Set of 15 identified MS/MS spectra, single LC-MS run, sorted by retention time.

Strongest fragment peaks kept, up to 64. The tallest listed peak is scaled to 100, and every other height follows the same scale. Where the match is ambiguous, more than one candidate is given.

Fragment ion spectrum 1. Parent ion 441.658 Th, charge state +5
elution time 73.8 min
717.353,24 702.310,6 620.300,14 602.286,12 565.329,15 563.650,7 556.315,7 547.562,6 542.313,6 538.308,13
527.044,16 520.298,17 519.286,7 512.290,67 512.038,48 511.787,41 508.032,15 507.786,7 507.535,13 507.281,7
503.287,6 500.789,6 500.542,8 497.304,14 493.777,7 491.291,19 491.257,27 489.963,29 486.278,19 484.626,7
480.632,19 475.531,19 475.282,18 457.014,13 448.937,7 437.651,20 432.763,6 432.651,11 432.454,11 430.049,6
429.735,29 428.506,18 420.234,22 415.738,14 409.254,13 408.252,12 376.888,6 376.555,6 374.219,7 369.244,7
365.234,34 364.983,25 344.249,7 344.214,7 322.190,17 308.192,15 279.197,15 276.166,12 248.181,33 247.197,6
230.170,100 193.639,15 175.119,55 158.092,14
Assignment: (tmt)-RQESQLRK(tmt)PENTTR via the M+3 peak
Confidence in the match: 0.99
Chemical formula: C86[13C]8H163N29[15N]2O29; Cleavages seen: 11 of 13
Fragment ions: 158.092 = y1-17, 175.119 = y1, 193.639 = b1^2, 230.170 = cleaved tag, 276.166 = y2, 322.190 = b3^2, 376.555 = b7^3, 376.888 = b7^3+i, 429.735 = b5^2, 437.651 = precursor-17^5, 486.278 = b6^2, 491.257 = y4, 491.291 = y10^3, 497.304 = b2-17, 520.298 = y11^3, 602.286 = y5-18, 620.300 = y5, 717.353 = y6

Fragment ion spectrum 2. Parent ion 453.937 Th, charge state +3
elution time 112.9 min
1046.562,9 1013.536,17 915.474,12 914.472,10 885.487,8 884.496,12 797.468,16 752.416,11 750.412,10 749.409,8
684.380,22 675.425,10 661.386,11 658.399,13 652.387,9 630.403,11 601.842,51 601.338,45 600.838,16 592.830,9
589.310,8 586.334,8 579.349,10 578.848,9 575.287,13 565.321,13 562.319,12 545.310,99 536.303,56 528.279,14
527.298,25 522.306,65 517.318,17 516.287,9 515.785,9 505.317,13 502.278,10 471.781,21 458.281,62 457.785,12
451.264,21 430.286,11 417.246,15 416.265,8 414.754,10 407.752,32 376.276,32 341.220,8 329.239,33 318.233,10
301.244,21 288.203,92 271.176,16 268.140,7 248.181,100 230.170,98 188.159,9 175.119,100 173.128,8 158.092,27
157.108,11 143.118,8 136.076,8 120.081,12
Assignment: (tmt)-VESLRQELR via the M+1 peak
Confidence in the match: 0.99
Chemical formula: C55[13C]4H104N17[15N]O18; Cleavages seen: 8 of 8
Fragment ions: 157.108 = y1-18, 158.092 = y1-17, 175.119 = y1, 230.170 = cleaved tag, 271.176 = y2-17, 288.203 = y2, 301.244 = a1, 329.239 = b1, 407.752 = b5^2, 417.246 = y3, 430.286 = a2, 451.264 = y7^2, 458.281 = b2, 471.781 = b6^2, 515.785 = y8^2, 516.287 = y8^2+i, 517.318 = a3, 527.298 = b3-18, 528.279 = y4-17, 536.303 = b7^2, 545.310 = b3, 630.403 = a4, 658.399 = b4, 684.380 = y5-17, 797.468 = b5-17, 884.496 = y7-17, 1013.536 = y8-17

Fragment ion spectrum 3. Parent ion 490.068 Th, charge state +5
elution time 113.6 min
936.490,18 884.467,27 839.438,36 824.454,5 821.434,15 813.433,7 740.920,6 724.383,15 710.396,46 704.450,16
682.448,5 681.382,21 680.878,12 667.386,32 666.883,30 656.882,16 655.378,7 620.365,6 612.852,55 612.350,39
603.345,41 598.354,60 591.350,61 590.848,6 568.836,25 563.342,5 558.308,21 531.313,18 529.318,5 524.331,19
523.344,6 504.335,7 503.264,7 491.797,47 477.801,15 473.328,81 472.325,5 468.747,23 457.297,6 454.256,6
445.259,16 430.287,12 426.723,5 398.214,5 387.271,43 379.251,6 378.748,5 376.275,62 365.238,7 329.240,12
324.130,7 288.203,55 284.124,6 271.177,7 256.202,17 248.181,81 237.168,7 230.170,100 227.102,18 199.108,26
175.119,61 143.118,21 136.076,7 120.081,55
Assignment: (tmt)-VTLRGPEPGSHFPEGEHVIR via the M+3 peak
Confidence in the match: 0.99
Chemical formula: C106[13C]4H172N31[15N]O31; Cleavages seen: 14 of 19
Fragment ions: 120.081 = F immonium, 175.119 = y1, 230.170 = cleaved tag, 271.177 = y2-17, 284.124 = int(GPE), 288.203 = y2, 324.130 = int(GEH), 329.240 = b1, 378.748 = b5^2, 379.251 = b5^2+i, 387.271 = y3, 430.287 = b2, 454.256 = b11^3, 468.747 = y8^2, 491.797 = b7^2, 524.331 = y4, 531.313 = b8-18^2, 568.836 = b9^2, 603.345 = b10-18^2, 612.350 = b10^2, 612.852 = b10^2+i, 680.878 = b11^2, 681.382 = b11^2+i, 682.448 = b4-17, 710.396 = y6, 821.434 = y7-18, 839.438 = y7, 936.490 = y8

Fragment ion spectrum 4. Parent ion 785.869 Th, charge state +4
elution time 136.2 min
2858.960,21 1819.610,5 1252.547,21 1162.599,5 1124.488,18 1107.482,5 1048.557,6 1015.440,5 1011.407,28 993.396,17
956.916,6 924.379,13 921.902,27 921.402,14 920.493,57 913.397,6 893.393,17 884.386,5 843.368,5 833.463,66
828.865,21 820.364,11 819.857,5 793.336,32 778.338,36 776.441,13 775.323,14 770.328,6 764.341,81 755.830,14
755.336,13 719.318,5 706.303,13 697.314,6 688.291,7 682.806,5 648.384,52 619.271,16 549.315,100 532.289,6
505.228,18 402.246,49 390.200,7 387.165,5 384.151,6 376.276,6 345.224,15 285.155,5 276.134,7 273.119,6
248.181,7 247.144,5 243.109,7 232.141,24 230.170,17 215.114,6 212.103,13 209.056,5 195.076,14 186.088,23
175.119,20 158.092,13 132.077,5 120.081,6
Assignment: (tmt)-C(cam)DNSSMSLQM(ox)GYTQGANQSGQVFGLGR via the M+2 peak
Confidence in the match: 0.90
Chemical formula: C125[13C]4H205N38[15N]O46S3; Cleavages seen: 20 of 26
Fragment ions: 120.081 = F immonium, 158.092 = y1-17, 175.119 = y1, 186.088 = int(QG), 215.114 = y2-17, 230.170 = cleaved tag, 232.141 = y2, 243.109 = int(NQ), 247.144 = int(VF), 273.119 = int(QSG), 285.155 = int(GQV), 345.224 = y3, 387.165 = int(NQSG), 390.200 = b1, 402.246 = y4, 505.228 = b2, 532.289 = y5-17, 549.315 = y5, 619.271 = b3, 648.384 = y6, 688.291 = b4-18, 706.303 = b4, 775.323 = b5-18, 776.441 = y7, 793.336 = b5, 833.463 = y8, 920.493 = y9, 924.379 = b6, 993.396 = b7-18, 1011.407 = b7, 1048.557 = y10, 1124.488 = b8, 1162.599 = y11, 1252.547 = b9

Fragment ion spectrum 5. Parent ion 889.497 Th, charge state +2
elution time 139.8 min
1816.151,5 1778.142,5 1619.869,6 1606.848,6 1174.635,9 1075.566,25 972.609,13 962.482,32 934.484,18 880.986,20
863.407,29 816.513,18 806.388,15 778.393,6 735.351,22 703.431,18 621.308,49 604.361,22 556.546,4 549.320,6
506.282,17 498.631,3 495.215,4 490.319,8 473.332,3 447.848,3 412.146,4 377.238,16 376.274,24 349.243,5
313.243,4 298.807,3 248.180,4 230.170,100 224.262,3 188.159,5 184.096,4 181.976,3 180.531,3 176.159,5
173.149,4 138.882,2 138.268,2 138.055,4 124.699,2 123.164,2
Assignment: (tmt)-FEDNAGVIVNNK(tmt)
Confidence in the match: 0.99
Chemical formula: C73[13C]8H130N18[15N]2O24; Cleavages seen: 11 of 11
Fragment ions: 230.170 = cleaved tag, 349.243 = a1, 376.274 = y1, 377.238 = b1, 490.319 = y2, 506.282 = b2, 604.361 = y3, 621.308 = b3, 703.431 = y4, 735.351 = b4, 778.393 = a5, 806.388 = b5, 816.513 = y5, 863.407 = b6, 880.986 = precursor-17^2, 934.484 = a7, 962.482 = b7, 972.609 = y7, 1075.566 = b8, 1174.635 = b9

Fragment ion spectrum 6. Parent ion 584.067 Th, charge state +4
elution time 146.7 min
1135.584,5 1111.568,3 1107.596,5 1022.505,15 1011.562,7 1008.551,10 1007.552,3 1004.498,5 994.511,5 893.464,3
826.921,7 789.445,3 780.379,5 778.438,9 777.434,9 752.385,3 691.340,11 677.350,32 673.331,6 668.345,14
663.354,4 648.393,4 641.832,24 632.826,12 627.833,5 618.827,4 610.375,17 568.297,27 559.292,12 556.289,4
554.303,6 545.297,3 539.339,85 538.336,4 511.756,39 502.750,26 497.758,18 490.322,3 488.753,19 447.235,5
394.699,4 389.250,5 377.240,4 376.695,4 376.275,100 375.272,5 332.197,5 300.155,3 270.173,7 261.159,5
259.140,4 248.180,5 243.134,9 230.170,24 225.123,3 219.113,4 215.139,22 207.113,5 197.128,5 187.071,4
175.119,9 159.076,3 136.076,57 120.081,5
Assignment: ELYERPPHLFAIADAAYK(tmt)
Confidence in the match: 0.99
Chemical formula: C107[13C]4H166N25[15N]O29; Cleavages seen: 11 of 17
Fragment ions: 120.081 = F immonium, 136.076 = Y immonium, 159.076 = int(AD-28), 187.071 = int(AD), 215.139 = a2, 219.113 = int(FA), 225.123 = b2-18, 230.170 = cleaved tag, 243.134 = b2, 261.159 = int(LF), 270.173 = y2^2, 300.155 = int(IAD), 332.197 = int(LFA), 376.275 = y1, 394.699 = b6^2, 502.750 = b8-18^2, 511.756 = b8^2, 539.339 = y2, 559.292 = b9-18^2, 568.297 = b9^2, 610.375 = y3, 632.826 = b10-18^2, 641.832 = b10^2, 668.345 = b11-18^2, 673.331 = b5-18, 677.350 = b11^2, 691.340 = b5, 826.921 = b14^2, 994.511 = a8, 1004.498 = b8-18, 1022.505 = b8, 1107.596 = a9, 1135.584 = b9

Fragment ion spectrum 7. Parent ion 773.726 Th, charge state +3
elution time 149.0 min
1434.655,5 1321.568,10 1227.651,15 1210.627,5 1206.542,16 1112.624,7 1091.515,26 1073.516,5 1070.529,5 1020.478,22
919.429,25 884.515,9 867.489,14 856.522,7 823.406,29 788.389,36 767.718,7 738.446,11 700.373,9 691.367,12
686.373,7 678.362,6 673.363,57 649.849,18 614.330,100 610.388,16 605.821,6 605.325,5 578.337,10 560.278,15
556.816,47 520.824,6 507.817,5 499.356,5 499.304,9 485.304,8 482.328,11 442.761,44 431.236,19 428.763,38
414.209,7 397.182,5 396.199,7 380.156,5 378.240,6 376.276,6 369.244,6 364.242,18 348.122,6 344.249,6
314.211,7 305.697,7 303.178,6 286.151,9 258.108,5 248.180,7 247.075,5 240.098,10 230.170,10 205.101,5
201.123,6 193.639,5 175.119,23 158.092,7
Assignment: (tmt)-RLQQELDDATMDLEQQR via the M+1 peak
Confidence in the match: 0.99
Chemical formula: C92[13C]4H161N28[15N]O35S; Cleavages seen: 16 of 16
Fragment ions: 158.092 = y1-17, 175.119 = y1, 193.639 = b1^2, 230.170 = cleaved tag, 240.098 = int(QE-18), 247.075 = int(MD), 258.108 = int(QE), 286.151 = y2-17, 303.178 = y2, 305.697 = b3-17^2, 314.211 = b3^2, 348.122 = int(TMD), 378.240 = b4^2, 414.209 = y3-17, 431.236 = y3, 442.761 = b5^2, 482.328 = b2-17, 499.304 = b6^2, 499.356 = b2, 556.816 = b7^2, 560.278 = y4, 605.325 = b8-18^2, 605.821 = b8-17^2, 610.388 = b3-17, 614.330 = b8^2, 649.849 = b9^2, 673.363 = y5, 691.367 = b10-18^2, 700.373 = b10^2, 738.446 = b4-17, 767.718 = precursor-17^3, 788.389 = y6, 823.406 = b12^2, 856.522 = a5, 867.489 = b5-17, 884.515 = b5, 919.429 = y7, 1020.478 = y8, 1091.515 = y9, 1112.624 = b7, 1206.542 = y10, 1210.627 = b8-17, 1227.651 = b8, 1321.568 = y11, 1434.655 = y12

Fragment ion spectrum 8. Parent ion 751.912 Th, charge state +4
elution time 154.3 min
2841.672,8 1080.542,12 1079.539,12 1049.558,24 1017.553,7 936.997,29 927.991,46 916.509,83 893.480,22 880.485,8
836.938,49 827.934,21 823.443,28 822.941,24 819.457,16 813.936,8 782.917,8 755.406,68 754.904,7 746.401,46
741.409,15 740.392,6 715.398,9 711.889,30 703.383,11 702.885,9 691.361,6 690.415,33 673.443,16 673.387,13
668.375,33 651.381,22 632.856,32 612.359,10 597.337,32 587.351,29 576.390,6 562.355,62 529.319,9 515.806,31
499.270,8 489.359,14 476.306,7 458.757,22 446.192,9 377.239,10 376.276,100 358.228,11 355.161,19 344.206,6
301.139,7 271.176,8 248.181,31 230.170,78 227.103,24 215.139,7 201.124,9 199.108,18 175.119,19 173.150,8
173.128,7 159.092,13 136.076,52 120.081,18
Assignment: (tmt)-QSNNK(tmt)YAASSYLSLTPEQWK(tmt) via the M+2 peak
Confidence in the match: 0.99
Chemical formula: C127[13C]12H215N30[15N]3O40; Cleavages seen: 16 of 19
Fragment ions: 136.076 = Y immonium, 159.092 = W immonium, 173.128 = int(LS-28), 199.108 = int(TP), 201.124 = int(LS), 215.139 = int(LT), 227.103 = int(PE), 230.170 = cleaved tag, 355.161 = int(PEQ), 358.228 = b1, 376.276 = y1, 458.757 = y5^2, 515.806 = b5^2, 562.355 = y2, 597.337 = b6^2, 632.856 = b7^2, 668.375 = b8^2, 673.387 = y3-17, 690.415 = y3, 702.885 = b9-18^2, 703.383 = b9-17^2, 711.889 = b9^2, 746.401 = b10-18^2, 755.406 = b10^2, 819.457 = y4, 827.934 = b11-18^2, 836.938 = b11^2, 893.480 = b12^2, 916.509 = y5, 927.991 = b13-18^2, 936.997 = b13^2, 1017.553 = y6

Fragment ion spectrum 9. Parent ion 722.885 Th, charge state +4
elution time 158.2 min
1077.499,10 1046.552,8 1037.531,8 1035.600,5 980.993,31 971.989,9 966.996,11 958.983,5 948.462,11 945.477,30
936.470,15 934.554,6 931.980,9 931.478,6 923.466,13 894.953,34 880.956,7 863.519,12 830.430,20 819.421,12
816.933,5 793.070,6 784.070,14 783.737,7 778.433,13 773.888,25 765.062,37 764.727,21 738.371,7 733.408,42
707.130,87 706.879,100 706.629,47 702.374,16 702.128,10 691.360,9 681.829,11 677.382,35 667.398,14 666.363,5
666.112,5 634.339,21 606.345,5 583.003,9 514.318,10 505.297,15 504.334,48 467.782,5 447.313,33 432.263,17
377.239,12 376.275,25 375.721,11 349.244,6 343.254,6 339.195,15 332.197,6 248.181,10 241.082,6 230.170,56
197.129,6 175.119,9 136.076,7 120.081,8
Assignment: (tmt)-FQEGQEEERLALETALM(ox)YGAK(tmt) via the M+1 peak
Confidence in the match: 0.90
Chemical formula: C121[13C]8H205N29[15N]2O41S; Cleavages seen: 19 of 20
Fragment ions: 120.081 = F immonium, 136.076 = Y immonium, 230.170 = cleaved tag, 349.244 = a1, 376.275 = y1, 377.239 = b1, 447.313 = y2, 504.334 = y3, 505.297 = b2, 606.345 = a3, 634.339 = b3, 667.398 = y4, 681.829 = b9^2, 691.360 = b4, 706.629 = precursor-64^4, 706.879 = y11^2, 738.371 = b10^2, 773.888 = b11^2, 819.421 = b5, 830.430 = b12^2, 863.519 = y6-64, 894.953 = b13^2, 934.554 = y7-64, 936.470 = b14-18^2, 945.477 = b14^2, 948.462 = b6, 971.989 = b15-18^2, 980.993 = b15^2, 1035.600 = y8-64, 1037.531 = b16^2, 1077.499 = b7

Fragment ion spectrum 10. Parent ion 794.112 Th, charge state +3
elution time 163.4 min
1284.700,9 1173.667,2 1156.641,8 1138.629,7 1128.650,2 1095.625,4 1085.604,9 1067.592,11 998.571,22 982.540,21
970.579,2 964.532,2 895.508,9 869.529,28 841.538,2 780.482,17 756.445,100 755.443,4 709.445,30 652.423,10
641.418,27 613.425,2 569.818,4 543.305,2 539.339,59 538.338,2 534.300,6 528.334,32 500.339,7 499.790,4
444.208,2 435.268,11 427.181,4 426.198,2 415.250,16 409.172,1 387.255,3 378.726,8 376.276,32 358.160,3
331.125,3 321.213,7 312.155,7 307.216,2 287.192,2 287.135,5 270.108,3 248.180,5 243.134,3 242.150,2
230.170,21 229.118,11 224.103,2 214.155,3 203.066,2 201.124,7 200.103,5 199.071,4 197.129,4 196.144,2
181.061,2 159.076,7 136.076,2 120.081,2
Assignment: (tmt)-GQIIDIESAQISDAGIYK(tmt) via the M+1 peak
Confidence in the match: 0.99
Chemical formula: C100[13C]8H177N23[15N]2O34; Cleavages seen: 17 of 17
Fragment ions: 136.076 = Y immonium, 159.076 = int(SA), 200.103 = int(AQ), 201.124 = int(IS), 203.066 = int(SD), 214.155 = int(QI-28), 229.118 = int(ID), 230.170 = cleaved tag, 242.150 = int(QI), 243.134 = int(IE), 287.135 = int(SAQ), 287.192 = b1, 331.125 = int(SDAG), 358.160 = int(DIE), 376.276 = y1, 387.255 = a2, 415.250 = b2, 444.208 = int(QISD), 500.339 = a3, 528.334 = b3, 539.339 = y2, 613.425 = a4, 641.418 = b4, 652.423 = y3, 709.445 = y4, 756.445 = b5, 780.482 = y5, 841.538 = a6, 869.529 = b6, 895.508 = y6, 964.532 = y7-18, 970.579 = a7, 982.540 = y7, 998.571 = b7, 1067.592 = b8-18, 1085.604 = b8, 1095.625 = y8, 1128.650 = a9, 1138.629 = b9-18, 1156.641 = b9, 1284.700 = b10

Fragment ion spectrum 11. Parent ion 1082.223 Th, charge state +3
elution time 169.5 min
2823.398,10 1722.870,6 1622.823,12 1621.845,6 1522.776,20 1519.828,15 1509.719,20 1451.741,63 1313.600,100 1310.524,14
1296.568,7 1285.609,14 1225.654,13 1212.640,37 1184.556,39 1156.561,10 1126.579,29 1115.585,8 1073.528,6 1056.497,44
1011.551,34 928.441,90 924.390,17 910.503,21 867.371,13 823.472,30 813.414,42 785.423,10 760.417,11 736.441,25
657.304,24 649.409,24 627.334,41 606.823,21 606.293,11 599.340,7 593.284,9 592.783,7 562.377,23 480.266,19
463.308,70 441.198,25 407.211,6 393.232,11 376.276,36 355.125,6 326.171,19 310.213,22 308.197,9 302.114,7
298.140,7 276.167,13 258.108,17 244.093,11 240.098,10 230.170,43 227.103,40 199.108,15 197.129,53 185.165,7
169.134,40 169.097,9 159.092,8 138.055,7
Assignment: (tmt)-YSFWDQQEPVIVAPEVDTSSSSVSK(tmt) via the M+1 peak
Confidence in the match: 0.99
Chemical formula: C140[13C]8H225N31[15N]2O48; Cleavages seen: 22 of 24
Fragment ions: 159.092 = W immonium, 169.097 = int(AP), 169.134 = int(PV-28), 197.129 = int(PV), 199.108 = int(EP-28), 227.103 = int(EP), 230.170 = cleaved tag, 240.098 = int(QE-18), 244.093 = int(DQ), 258.108 = int(QE), 298.140 = int(APE), 302.114 = int(WD), 310.213 = int(PVI), 326.171 = int(EPV), 376.276 = y1, 393.232 = b1, 441.198 = int(PEVD), 463.308 = y2, 480.266 = b2, 562.377 = y3, 599.340 = a3, 627.334 = b3, 649.409 = y4, 736.441 = y5, 785.423 = a4, 813.414 = b4, 823.472 = y6, 910.503 = y7, 928.441 = b5, 1011.551 = y8, 1056.497 = b6, 1126.579 = y9, 1156.561 = a7, 1184.556 = b7, 1225.654 = y10, 1285.609 = a8, 1296.568 = b8-17, 1313.600 = b8, 1451.741 = y12, 1509.719 = b10, 1522.776 = y13, 1621.845 = y14

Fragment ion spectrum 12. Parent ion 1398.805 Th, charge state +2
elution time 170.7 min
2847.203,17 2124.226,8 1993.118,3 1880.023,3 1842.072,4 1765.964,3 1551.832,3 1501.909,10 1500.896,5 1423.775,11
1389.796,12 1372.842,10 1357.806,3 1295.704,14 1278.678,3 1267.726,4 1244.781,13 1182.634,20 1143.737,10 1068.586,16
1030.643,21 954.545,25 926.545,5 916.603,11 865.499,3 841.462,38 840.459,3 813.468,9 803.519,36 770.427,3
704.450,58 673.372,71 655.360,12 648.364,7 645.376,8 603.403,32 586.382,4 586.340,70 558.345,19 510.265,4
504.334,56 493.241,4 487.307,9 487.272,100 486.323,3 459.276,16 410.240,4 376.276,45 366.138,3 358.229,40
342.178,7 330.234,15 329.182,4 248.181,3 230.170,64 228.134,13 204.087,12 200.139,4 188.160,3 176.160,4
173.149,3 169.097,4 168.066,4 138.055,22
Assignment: (tmt)-QEVSPALNNLQQTLNIVTVQK(tmt) via the M+1 peak
Confidence in the match: 0.99
Chemical formula: C117[13C]8H213N31[15N]2O38; Cleavages seen: 20 of 20
Fragment ions: 169.097 = int(PA), 200.139 = int(LN-28), 228.134 = int(LN), 230.170 = cleaved tag, 329.182 = int(TLN), 330.234 = a1, 342.178 = int(LNN), 358.229 = b1, 376.276 = y1, 459.276 = a2, 486.323 = y2-18, 487.272 = b2, 487.307 = y2-17, 504.334 = y2, 510.265 = int(PALNN), 558.345 = a3, 586.340 = b3, 586.382 = y3-17, 603.403 = y3, 645.376 = a4, 655.360 = b4-18, 673.372 = b4, 704.450 = y4, 770.427 = b5, 803.519 = y5, 813.468 = a6, 841.462 = b6, 916.603 = y6, 926.545 = a7, 954.545 = b7, 1030.643 = y7, 1068.586 = b8, 1143.737 = y8, 1182.634 = b9, 1244.781 = y9, 1278.678 = b10-17, 1372.842 = y10, 1389.796 = precursor-17^2, 1423.775 = b11, 1500.896 = y11, 1501.909 = y11+i, 1551.832 = b12, 1765.964 = b14, 1842.072 = y14, 1880.023 = b15

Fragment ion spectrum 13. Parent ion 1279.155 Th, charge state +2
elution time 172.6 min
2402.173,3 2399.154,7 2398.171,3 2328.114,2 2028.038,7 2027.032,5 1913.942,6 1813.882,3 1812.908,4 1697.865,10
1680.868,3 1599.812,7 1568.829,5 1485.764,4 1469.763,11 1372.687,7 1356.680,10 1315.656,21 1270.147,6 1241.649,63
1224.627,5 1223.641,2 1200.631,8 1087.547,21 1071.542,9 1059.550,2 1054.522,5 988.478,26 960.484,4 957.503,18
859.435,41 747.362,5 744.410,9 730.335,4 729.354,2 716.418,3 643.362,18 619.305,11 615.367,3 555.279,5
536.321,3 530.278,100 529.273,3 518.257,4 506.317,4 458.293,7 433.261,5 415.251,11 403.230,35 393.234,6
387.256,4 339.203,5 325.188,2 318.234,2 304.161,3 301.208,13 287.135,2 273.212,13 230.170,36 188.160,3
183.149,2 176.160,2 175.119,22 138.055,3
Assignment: (tmt)-ANDITDEVLDGLNPIQTDVER via the M+1 peak
Confidence in the match: 0.99
Chemical formula: C105[13C]4H179N28[15N]O41; Cleavages seen: 19 of 20
Fragment ions: 175.119 = y1, 230.170 = cleaved tag, 273.212 = a1, 287.135 = y2-17, 301.208 = b1, 304.161 = y2, 325.188 = int(LNP), 339.203 = int(PIQ), 387.256 = a2, 403.230 = y3, 415.251 = b2, 518.257 = y4, 530.278 = b3, 555.279 = int(PIQTD), 615.367 = a4, 619.305 = y5, 643.362 = b4, 716.418 = a5, 729.354 = y6-18, 730.335 = y6-17, 744.410 = b5, 747.362 = y6, 859.435 = b6, 957.503 = y8, 960.484 = a7, 988.478 = b7, 1054.522 = y9-17, 1059.550 = a8, 1071.542 = y9, 1087.547 = b8, 1200.631 = b9, 1223.641 = y11-18, 1224.627 = y11-17, 1241.649 = y11, 1270.147 = precursor-17^2, 1315.656 = b10, 1356.680 = y12, 1372.687 = b11, 1469.763 = y13, 1485.764 = b12, 1568.829 = y14, 1599.812 = b13, 1697.865 = y15, 1812.908 = y16, 1913.942 = y17, 2027.032 = y18, 2028.038 = y18+i

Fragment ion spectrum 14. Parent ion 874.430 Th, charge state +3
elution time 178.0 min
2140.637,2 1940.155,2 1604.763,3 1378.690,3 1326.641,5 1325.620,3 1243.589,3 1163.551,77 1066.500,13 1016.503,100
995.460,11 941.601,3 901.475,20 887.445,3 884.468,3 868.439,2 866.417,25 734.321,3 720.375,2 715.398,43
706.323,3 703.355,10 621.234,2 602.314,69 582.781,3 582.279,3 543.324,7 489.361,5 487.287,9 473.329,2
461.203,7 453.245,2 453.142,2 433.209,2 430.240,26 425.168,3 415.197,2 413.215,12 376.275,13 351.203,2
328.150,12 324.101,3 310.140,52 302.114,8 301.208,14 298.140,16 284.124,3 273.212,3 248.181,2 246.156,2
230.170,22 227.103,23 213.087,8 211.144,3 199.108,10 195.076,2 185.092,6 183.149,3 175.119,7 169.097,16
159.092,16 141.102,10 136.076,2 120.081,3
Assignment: (tmt)-AWDLWDPETLPAEYC(cam)LPSAR via the M+2 peak
Confidence in the match: 0.99
Chemical formula: C117[13C]4H176N27[15N]O35S; Cleavages seen: 15 of 19
Fragment ions: 136.076 = Y immonium, 141.102 = int(PA-28), 159.092 = W immonium, 169.097 = int(PA), 175.119 = y1, 183.149 = int(LP-28), 185.092 = int(PS), 199.108 = int(PE-28), 211.144 = int(LP), 213.087 = int(DP), 227.103 = int(PE), 230.170 = cleaved tag, 246.156 = y2, 273.212 = a1, 298.140 = int(PAE), 301.208 = b1, 302.114 = int(WD), 310.140 = int(PET-18), 324.101 = int(YC(cam)), 328.150 = int(PET), 413.215 = y4-17, 415.197 = int(WDL), 430.240 = y4, 453.142 = int(EYC(cam)), 461.203 = int(PAEY), 487.287 = b2, 543.324 = y5, 582.279 = y10^2, 582.781 = y10^2+i, 602.314 = b3, 621.234 = int(PAEYC(cam)), 703.355 = y6, 715.398 = b4, 734.321 = int(PAEYC(cam)L), 866.417 = y7, 901.475 = b5, 995.460 = y8, 1016.503 = b6, 1066.500 = y9, 1163.551 = y10

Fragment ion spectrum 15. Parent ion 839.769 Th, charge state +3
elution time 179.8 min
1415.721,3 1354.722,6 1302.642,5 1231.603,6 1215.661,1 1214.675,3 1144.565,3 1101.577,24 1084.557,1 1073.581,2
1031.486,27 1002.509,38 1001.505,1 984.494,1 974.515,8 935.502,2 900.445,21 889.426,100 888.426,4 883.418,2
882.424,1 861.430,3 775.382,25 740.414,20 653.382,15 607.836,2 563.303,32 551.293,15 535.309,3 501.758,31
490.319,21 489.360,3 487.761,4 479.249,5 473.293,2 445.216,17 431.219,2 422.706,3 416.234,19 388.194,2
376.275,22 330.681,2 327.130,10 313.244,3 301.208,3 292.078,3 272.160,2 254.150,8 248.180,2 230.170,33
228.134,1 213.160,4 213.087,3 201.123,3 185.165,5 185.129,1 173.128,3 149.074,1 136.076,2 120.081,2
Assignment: (tmt)-ADFPDNIVIASIMC(cam)SYNK(tmt) via the M+1 peak
Confidence in the match: 0.99
Chemical formula: C106[13C]8H180N24[15N]2O33S2; Cleavages seen: 16 of 17
Fragment ions: 120.081 = F immonium, 136.076 = Y immonium, 173.128 = int(SI-28), 185.129 = int(IA), 185.165 = int(IV-28), 201.123 = int(SI), 213.087 = int(PD), 213.160 = int(IV), 228.134 = int(NI), 230.170 = cleaved tag, 254.150 = int(IAS-18), 272.160 = int(IAS), 292.078 = int(MC(cam)), 301.208 = b1, 327.130 = int(PDN), 376.275 = y1, 416.234 = b2, 473.293 = y2-17, 490.319 = y2, 535.309 = a3, 563.303 = b3, 653.382 = y3, 740.414 = y4, 775.382 = b5, 861.430 = a6, 883.418 = y5-17, 889.426 = b6, 900.445 = y5, 974.515 = a7, 984.494 = b7-18, 1002.509 = b7, 1031.486 = y6, 1073.581 = a8, 1084.557 = b8-17, 1101.577 = b8, 1144.565 = y7, 1231.603 = y8, 1302.642 = y9, 1354.722 = b11-18, 1415.721 = y10

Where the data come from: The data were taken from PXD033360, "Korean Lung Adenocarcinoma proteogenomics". Source species: Homo sapiens. The sample: material: lung tissue; clinical group: never-smoker lung adenocarcinoma without EGFR or ALK alteration; extract: tryptic peptides, high-pH reversed-phase fraction, global proteome; fraction: 14. Proteolysis was carried out with trypsin. The mass spectrometer used was Q Exactive, with HCD as the fragmentation method.